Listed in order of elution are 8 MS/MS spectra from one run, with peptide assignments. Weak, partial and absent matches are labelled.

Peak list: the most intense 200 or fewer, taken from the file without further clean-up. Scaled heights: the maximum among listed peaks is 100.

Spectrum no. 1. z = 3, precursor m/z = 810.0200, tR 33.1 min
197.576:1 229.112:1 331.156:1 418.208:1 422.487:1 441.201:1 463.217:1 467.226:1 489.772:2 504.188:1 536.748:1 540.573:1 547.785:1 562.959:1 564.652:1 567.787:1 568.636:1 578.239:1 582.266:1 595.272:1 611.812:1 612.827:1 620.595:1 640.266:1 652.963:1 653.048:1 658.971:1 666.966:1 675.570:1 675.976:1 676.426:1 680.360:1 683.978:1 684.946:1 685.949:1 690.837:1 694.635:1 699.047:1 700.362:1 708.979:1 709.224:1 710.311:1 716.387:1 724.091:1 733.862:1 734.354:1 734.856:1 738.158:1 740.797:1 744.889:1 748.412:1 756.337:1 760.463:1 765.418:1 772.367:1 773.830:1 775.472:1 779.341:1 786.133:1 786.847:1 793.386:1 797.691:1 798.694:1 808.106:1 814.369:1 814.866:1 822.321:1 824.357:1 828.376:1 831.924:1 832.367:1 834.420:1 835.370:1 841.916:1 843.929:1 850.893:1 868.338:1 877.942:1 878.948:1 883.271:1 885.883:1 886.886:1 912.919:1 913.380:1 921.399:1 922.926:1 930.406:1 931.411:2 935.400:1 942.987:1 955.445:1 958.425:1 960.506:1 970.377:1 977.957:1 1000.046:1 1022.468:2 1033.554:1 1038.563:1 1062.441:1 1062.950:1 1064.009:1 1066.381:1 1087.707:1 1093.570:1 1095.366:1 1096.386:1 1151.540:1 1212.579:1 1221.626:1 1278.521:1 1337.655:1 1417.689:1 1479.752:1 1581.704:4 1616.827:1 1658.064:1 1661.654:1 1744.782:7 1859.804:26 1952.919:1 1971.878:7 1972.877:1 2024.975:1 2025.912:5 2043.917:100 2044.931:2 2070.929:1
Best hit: no reliable match
Precursor neutral mass: 2427.038 Da

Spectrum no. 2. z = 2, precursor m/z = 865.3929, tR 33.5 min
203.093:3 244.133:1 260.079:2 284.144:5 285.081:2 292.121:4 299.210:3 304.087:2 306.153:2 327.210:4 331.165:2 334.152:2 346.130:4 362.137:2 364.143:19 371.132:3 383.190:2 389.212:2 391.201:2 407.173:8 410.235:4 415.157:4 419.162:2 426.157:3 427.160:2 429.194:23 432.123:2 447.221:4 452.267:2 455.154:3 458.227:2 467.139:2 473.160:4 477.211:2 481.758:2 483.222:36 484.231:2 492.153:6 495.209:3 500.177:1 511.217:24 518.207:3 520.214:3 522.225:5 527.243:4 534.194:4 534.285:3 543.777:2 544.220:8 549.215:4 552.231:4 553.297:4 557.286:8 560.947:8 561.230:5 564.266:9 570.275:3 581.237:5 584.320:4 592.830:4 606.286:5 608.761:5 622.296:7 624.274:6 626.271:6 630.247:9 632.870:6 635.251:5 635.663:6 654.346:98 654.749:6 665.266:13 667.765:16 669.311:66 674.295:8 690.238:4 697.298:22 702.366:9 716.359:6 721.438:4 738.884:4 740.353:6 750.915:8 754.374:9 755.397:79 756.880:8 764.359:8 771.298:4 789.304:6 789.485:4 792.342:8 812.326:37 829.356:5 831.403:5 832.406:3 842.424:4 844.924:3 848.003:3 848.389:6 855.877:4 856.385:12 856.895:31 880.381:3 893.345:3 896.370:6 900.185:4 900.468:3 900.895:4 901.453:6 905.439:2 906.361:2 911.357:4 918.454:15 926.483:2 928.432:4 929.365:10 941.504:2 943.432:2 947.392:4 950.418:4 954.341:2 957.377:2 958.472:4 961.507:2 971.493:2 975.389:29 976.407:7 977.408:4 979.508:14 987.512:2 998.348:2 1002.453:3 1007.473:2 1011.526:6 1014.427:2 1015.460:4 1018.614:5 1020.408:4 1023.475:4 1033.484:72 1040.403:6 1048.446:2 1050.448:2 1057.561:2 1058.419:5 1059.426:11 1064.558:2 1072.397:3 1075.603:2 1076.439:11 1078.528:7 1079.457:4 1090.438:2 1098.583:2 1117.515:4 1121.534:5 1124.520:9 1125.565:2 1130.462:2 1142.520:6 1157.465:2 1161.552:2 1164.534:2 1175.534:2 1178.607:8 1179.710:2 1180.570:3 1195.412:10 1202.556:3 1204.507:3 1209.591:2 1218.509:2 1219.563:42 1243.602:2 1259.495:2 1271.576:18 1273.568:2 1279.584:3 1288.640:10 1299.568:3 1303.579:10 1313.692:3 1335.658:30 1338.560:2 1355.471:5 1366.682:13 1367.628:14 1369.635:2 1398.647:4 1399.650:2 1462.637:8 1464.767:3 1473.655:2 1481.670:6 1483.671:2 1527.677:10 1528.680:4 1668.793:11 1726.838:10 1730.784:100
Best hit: FTDFWDYTPKPEPS
Confidence: very high, 99%
Formula: C83H108N16O25 | Precursor mass error: +2.4 ppm | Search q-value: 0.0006 | Taxon: Sus scrofa | Precursor neutral mass: 1728.771 Da | Order not fixed by the main ion series: F1-T2, D3-F4, P13-S14
Annotation: 429.194 = y4, 557.286 = y5, 654.346 = y6, 755.397 = y7, 918.454 = y8, 1033.484 = y9, 1219.563 = y10, 1481.670 = y12, 511.217 = b4, 697.298 = b5, 812.326 = b6, 975.389 = b7, 1076.439 = b8, 1398.647 = b11, 1527.677 = b12, 1015.460 = y9-H2O, 957.377 = b7-H2O, 1058.419 = b8-H2O, 483.222 = a4, 947.392 = a7, 1048.446 = a8, 856.385 = prec-H2O²⁺, 1399.650 = b11 M+1, 1528.680 = b12 M+1

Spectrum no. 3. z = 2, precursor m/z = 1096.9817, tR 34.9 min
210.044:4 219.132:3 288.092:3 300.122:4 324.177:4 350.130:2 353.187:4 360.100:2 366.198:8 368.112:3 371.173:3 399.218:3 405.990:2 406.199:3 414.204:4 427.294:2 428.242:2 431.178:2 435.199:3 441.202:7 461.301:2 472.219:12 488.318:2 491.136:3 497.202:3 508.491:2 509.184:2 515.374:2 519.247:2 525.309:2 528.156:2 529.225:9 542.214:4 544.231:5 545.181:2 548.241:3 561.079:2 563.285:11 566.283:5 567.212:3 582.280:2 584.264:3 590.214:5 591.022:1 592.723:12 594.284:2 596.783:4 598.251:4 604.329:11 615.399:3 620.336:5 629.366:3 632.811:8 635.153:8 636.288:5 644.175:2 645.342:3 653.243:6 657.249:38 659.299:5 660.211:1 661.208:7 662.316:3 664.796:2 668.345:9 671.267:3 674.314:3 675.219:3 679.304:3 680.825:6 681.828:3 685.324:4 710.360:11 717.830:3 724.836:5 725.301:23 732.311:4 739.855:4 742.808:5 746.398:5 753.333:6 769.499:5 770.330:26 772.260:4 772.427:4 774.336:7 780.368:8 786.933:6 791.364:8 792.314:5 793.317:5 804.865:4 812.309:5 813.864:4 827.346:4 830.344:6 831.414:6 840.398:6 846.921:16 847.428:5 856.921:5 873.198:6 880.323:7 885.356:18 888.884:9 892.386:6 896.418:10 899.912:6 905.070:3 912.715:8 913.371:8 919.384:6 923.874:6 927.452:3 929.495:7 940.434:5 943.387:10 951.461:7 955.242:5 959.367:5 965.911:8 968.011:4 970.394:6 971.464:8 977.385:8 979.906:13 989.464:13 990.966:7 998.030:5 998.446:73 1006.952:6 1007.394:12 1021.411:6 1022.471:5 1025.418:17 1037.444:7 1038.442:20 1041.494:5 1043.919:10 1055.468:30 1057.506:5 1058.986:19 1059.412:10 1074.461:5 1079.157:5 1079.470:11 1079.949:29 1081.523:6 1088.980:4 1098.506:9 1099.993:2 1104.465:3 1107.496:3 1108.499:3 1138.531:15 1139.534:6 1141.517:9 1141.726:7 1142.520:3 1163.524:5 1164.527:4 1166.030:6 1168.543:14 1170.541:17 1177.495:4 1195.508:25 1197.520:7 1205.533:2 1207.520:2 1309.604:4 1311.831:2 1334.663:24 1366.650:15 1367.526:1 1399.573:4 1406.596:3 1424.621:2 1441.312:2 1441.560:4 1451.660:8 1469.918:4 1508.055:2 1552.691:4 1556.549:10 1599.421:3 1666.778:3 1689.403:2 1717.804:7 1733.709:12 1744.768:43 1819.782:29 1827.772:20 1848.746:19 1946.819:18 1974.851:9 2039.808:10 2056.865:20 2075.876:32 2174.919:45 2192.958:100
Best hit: N[+0.9840]LPSDNQDLGLDGQEDDFTV
Confidence: moderate, 65%
Other contenders: NLPSDN[+0.9840]QDLGLDGQEDDFTV - very low, 15%; NLPSDNQ[+0.9840]DLGLDGQEDDFTV - very low, 5%
Too few site-determining ions to place the modification firmly.
Taxon: Sus scrofa | Precursor neutral mass: 2191.949 Da
Annotation, taking the likeliest candidate: 219.132 = y2, 366.198 = y3, 725.301 = y6, 1025.418 = y9, 1195.508 = y11, 770.330 = b7, 885.356 = b8, 998.446 = b9, 1055.468 = b10, 1168.543 = b11, 1827.772 = b17, 1974.851 = b18, 2075.876 = b19, 892.386 = y8-H2O, 1007.394 = y9-H2O, 1177.495 = y11-H2O, 1406.596 = y13-NH3, 1946.819 = y18-H2O, 1037.444 = b10-H2O, 1038.442 = b10-NH3, 1451.660 = b14-NH3, 2192.958 = prec, 300.122 = internal PSD, 657.249 = internal PSDNQD

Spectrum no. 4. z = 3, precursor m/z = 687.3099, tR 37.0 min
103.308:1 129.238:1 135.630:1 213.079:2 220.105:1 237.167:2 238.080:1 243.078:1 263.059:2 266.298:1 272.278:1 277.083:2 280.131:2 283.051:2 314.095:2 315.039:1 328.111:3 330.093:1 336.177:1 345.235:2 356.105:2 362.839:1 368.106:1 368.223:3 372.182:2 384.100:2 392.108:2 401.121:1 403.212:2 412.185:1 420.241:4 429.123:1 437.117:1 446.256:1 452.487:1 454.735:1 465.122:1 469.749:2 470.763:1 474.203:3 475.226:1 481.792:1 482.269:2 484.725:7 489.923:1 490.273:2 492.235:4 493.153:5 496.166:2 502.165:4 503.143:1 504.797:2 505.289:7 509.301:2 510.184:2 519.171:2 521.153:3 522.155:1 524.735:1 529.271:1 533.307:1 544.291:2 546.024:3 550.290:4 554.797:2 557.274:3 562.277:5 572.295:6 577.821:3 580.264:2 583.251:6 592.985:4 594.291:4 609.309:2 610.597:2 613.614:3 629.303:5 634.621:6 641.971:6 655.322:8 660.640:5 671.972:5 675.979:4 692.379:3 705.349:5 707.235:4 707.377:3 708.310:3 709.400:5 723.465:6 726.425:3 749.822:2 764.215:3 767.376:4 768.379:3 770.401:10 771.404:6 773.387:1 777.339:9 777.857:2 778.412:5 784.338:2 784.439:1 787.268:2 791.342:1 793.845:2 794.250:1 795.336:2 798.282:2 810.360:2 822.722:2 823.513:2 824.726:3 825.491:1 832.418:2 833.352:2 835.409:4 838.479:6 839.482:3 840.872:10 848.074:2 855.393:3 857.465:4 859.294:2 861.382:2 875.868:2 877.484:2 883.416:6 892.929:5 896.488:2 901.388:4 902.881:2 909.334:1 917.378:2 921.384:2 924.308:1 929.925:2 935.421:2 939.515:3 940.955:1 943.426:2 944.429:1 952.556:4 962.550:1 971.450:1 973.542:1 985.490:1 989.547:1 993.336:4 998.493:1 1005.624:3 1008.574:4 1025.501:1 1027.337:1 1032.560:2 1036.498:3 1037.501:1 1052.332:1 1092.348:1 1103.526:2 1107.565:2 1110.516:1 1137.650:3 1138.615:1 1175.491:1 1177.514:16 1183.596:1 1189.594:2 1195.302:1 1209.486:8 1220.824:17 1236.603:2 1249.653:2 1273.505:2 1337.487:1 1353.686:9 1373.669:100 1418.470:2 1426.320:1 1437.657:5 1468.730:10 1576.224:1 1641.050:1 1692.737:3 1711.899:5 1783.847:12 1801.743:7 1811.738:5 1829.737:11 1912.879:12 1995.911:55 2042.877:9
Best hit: M[+15.9949]EDEADSEEGLDLKGGHVI
Confidence: very high, 99%
Formula: C84H134N22O36S | Precursor mass error: +1.3 ppm | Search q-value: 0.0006 | Precursor neutral mass: 2058.908 Da | Order not fixed by the main ion series: G10-L11, L13-K14, V18-I19
Annotation: 368.223 = y3, 482.269 = y5, 723.465 = y7, 838.479 = y8, 1008.574 = y10, 504.797 = y10²⁺, 1353.686 = y13, 1468.730 = y14, 770.401 = y15²⁺, 1783.847 = y17, 1912.879 = y18, 277.083 = b2, 392.108 = b3, 521.153 = b4, 794.250 = b7, 1052.332 = b9, 1337.487 = b12, 1829.737 = b17, 1249.653 = y12-NH3, 883.416 = y17-H2O²⁺, 328.111 = b3-CH4SO, 503.143 = b4-H2O, 859.294 = b8-CH4SO, 1811.738 = b17-H2O, 1801.743 = a17, 522.155 = b4 M+1, 839.482 = y8 M+1

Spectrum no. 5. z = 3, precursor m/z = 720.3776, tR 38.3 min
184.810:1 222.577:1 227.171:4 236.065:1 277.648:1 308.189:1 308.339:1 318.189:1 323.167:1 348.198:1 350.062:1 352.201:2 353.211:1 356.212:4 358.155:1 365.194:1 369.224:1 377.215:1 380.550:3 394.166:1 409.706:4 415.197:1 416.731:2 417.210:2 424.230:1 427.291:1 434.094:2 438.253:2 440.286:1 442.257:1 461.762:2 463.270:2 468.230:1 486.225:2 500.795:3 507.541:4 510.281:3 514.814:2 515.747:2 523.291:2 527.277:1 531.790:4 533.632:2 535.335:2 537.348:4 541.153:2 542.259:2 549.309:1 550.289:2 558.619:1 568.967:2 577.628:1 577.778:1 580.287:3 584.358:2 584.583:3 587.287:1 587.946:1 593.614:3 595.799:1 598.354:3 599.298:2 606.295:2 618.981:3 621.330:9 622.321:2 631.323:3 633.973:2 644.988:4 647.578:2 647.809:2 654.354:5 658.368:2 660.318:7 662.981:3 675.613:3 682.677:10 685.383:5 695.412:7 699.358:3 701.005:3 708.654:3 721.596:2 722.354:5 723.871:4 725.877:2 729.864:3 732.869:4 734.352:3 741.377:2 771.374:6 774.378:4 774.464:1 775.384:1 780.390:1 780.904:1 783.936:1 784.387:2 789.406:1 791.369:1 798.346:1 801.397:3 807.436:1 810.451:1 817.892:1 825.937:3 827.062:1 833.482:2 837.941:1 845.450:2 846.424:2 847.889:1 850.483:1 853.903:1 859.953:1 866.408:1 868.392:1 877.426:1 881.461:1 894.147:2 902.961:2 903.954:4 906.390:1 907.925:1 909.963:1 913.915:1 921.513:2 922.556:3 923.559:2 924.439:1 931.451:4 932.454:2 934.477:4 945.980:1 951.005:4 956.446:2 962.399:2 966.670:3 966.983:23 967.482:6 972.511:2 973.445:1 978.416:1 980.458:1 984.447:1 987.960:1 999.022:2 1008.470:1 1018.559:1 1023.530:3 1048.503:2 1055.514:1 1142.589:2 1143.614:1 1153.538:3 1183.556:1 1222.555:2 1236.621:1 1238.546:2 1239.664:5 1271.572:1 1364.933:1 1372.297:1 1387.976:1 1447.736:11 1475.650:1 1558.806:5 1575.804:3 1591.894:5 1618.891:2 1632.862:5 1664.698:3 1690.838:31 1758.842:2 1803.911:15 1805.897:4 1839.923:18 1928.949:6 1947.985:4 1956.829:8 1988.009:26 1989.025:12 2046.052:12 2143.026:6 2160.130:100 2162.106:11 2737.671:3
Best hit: LLELDQPPKADEDPGTPKPV
Confidence: moderate, 75%
Other contenders: none of these - very low, 25%
Precursor neutral mass: 2158.111 Da
Annotation: 440.286 = y4, 598.354 = y6, 695.412 = y7, 810.451 = y8, 1447.736 = y14, 1575.804 = y15, 1690.838 = y16, 1803.911 = y17, 966.983 = y18²⁺, 644.988 = y18³⁺, 2046.052 = y19, 1023.530 = y19²⁺, 227.171 = b2, 356.212 = b3, 732.869 = b13²⁺, 1236.621 = y12-NH3, 1558.806 = y15-NH3, 723.871 = b13-H2O²⁺, 801.397 = b15-NH3²⁺, 967.482 = y18²⁺ M+1

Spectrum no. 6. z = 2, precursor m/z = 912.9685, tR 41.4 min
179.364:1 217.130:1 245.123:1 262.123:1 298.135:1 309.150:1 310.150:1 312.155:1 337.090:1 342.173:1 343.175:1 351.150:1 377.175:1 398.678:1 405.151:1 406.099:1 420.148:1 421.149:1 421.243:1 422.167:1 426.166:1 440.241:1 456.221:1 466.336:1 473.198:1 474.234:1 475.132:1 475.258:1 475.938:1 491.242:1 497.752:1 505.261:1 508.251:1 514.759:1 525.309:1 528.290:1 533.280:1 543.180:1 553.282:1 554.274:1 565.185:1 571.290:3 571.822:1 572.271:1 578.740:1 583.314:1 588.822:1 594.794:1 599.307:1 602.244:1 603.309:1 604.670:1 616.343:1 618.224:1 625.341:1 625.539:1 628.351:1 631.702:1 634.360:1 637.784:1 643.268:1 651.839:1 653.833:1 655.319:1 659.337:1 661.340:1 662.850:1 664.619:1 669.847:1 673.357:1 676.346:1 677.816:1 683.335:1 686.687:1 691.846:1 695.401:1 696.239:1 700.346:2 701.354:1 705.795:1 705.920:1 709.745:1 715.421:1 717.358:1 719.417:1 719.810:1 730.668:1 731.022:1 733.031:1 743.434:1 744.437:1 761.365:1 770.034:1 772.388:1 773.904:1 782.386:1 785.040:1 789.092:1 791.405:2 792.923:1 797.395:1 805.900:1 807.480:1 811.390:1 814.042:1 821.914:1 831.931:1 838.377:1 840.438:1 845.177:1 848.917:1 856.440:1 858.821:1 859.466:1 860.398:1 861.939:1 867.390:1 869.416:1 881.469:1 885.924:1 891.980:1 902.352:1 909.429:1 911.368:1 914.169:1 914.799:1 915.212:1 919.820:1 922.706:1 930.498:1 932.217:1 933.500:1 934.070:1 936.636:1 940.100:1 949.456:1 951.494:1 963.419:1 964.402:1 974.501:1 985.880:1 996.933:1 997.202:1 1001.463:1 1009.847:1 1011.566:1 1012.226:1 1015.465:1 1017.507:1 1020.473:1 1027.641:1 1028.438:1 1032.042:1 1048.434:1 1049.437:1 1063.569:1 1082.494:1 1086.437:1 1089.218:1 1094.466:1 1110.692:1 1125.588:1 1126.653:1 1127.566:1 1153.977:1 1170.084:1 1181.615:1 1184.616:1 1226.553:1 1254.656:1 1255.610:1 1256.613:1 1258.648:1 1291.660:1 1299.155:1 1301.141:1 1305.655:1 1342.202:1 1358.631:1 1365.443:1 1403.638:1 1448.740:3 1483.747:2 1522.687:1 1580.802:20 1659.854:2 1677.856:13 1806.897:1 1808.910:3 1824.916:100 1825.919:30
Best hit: FPPPNFPGPRFPPPNF
Confidence: high, 90%
Formula: C92H121N21O19 | Precursor mass error: +4.2 ppm | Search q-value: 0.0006 | Precursor neutral mass: 1823.922 Da | Order not fixed by the main ion series: P4-N5, G8-F11, P14-N15
Annotation: 474.234 = y4, 571.290 = y5, 1125.588 = y10, 1483.747 = y13, 1580.802 = y14, 1677.856 = y15, 553.282 = b5, 700.346 = b6, 797.395 = b7, 1254.656 = b11, 676.346 = b12²⁺, 1448.740 = b13, 1659.854 = b15, 456.221 = y4-H2O, 782.386 = y14-NH3²⁺, 821.914 = b15-NH3²⁺, 217.130 = a2, 1824.916 = prec, 701.354 = b6 M+1, 1825.919 = prec M+1

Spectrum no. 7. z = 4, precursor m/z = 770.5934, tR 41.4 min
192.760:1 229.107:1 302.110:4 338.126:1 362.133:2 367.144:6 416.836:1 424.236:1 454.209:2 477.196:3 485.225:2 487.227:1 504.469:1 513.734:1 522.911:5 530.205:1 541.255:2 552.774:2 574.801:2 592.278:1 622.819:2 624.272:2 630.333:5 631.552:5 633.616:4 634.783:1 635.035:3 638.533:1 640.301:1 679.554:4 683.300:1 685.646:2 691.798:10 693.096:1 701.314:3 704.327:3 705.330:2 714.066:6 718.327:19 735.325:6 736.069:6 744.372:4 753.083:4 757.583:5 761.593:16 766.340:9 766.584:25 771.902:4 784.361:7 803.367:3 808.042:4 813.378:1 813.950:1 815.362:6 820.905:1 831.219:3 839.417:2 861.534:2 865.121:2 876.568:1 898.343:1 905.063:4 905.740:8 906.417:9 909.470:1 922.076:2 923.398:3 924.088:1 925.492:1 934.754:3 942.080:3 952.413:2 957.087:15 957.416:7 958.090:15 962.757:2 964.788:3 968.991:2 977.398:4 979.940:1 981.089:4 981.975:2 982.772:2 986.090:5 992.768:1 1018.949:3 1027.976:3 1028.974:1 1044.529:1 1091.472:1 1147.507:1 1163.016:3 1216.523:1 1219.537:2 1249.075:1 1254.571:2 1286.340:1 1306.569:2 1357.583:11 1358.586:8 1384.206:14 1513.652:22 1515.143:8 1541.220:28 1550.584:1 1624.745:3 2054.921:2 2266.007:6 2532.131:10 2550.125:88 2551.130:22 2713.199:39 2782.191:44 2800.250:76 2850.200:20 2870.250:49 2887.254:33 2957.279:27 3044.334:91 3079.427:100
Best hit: EFDGKTHPGGPGSDLAGFFHPDGPEYSSSS
Confidence: low, 60%
Other contenders: none of these - low, 40%
Precursor neutral mass: 3078.344 Da
Annotation: 367.144 = y4, 530.205 = y5, 1513.652 = y14, 815.362 = b7, 485.225 = b9²⁺, 513.734 = b10²⁺, 691.798 = b14²⁺, 522.911 = b16³⁺, 2054.921 = b20, 1027.976 = b20²⁺, 685.646 = b20³⁺, 2550.125 = b25, 2713.199 = b26, 905.063 = b26³⁺, 2800.250 = b27, 2887.254 = b28, 952.413 = b9-NH3, 683.300 = b14-NH3²⁺, 803.367 = b17-H2O²⁺, 1018.949 = b20-H2O²⁺, 2532.131 = b25-H2O, 2782.191 = b27-H2O, 2870.250 = b28-NH3, 2957.279 = b29-NH3, 766.340 = prec-NH3⁴⁺, 477.196 = internal PEYS, 766.584 = prec-NH3⁴⁺ M+1, 2551.130 = b25 M+1

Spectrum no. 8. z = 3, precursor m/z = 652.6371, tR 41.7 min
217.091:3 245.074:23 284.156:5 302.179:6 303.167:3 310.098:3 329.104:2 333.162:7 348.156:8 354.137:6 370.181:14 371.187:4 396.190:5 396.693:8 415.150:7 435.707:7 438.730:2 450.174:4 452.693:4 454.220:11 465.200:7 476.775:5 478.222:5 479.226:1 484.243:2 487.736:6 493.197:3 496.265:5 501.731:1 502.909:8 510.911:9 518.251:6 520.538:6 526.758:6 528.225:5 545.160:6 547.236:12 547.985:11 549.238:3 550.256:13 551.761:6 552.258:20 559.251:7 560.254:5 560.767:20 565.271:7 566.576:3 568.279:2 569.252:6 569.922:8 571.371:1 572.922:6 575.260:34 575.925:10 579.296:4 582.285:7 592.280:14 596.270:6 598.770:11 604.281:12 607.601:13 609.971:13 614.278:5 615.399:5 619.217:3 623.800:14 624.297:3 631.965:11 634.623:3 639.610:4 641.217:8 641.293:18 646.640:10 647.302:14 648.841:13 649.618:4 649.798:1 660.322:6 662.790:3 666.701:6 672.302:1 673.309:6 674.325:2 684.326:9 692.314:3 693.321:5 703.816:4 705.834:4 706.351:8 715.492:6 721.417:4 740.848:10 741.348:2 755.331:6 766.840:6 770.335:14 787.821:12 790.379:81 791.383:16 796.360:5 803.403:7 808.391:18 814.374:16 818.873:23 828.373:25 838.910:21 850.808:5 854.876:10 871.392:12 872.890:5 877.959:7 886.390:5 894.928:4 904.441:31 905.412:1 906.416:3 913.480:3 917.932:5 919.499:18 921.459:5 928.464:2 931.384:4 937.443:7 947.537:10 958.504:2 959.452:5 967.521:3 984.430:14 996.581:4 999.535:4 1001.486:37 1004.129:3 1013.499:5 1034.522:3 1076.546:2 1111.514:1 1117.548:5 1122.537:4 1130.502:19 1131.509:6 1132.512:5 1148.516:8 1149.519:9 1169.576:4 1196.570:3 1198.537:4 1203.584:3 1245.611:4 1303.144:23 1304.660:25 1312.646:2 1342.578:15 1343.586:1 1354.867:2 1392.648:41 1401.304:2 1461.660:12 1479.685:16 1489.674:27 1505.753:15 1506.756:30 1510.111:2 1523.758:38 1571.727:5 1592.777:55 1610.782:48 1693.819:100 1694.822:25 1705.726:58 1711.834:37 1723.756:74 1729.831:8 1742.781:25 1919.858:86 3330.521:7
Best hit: DETSLSRDPFPDFFSPV
Confidence: moderate, 80%
Other contenders: none of these - very low, 20%
Precursor neutral mass: 1954.889 Da
Annotation: 808.391 = y7, 705.834 = y12²⁺, 1523.758 = y13, 1610.782 = y14, 1711.834 = y15, 245.074 = b2, 1148.516 = b10, 871.392 = b15²⁺, 284.156 = y3-H2O, 693.321 = y6-H2O, 790.379 = y7-H2O, 937.443 = y8-H2O, 1149.519 = y10-H2O, 1392.648 = y12-H2O, 1505.753 = y13-H2O, 1592.777 = y14-H2O, 1693.819 = y15-H2O, 415.150 = b4-H2O, 528.225 = b5-H2O, 886.390 = b8-H2O, 984.430 = b9-NH3, 1130.502 = b10-H2O, 614.278 = b11-H2O²⁺, 1342.578 = b12-H2O, 672.302 = b12-NH3²⁺, 1489.674 = b13-H2O, 818.873 = b14-H2O²⁺, 1723.756 = b15-H2O, 646.640 = prec-H2O³⁺, 479.226 = internal FFSP, 604.281 = internal PFPDF, 791.383 = y7-H2O M+1, 1131.509 = b10-H2O M+1, 1132.512 = b10-H2O M+2, 1343.586 = b12-H2O M+1, 1694.822 = y15-H2O M+1

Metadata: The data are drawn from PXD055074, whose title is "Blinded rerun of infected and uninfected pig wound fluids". Species: Sus scrofa domesticus. Sample details: material: wound fluid from dressing; time: 24 hours post infection (day 1); extract: endogenous peptides (30 kDa filtrate). Peptides were generated by digestion with trypsin. Instrument: timsTOF HT.